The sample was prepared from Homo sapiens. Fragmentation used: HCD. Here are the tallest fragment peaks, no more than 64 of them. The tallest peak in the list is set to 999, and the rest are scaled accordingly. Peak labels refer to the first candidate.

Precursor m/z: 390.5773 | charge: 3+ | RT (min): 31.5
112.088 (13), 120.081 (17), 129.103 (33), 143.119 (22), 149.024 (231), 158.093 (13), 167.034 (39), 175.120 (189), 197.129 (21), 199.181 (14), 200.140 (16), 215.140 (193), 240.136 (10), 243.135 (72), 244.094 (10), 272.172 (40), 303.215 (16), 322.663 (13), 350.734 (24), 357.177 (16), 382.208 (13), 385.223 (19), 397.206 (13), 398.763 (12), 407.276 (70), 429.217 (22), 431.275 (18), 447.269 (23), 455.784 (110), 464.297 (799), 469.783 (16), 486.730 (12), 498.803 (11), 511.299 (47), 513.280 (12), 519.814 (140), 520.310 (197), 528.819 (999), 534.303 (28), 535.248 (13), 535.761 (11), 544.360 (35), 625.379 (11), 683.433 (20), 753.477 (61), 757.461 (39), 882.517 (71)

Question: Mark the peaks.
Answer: {"175.120": "y1 +R", "303.215": "y2 +K", "431.275": "y3 +Q", "544.360": "y4 +L", "350.734": "y5^2+ +R", "407.276": "y6^2+ +L", "464.297": "y7^2+ +N", "528.819": "y8^2+ +E", "243.135": "b2 +LE", "357.177": "b3 +N", "158.093": "y1-17", "683.433": "y5-17", "398.763": "y6-17^2+", "455.784": "y7-17^2+", "519.814": "y8-18^2+", "520.310": "y8-17^2+", "215.140": "a2", "244.094": "internal EN", "513.280": "internal ENLR", "112.088": "Imm-R-17"}

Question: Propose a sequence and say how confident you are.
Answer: LENLRLQKR [near certain]

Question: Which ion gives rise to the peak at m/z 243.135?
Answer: m/z 243.135 = b2; the first 2 residues (LE), charge 1+.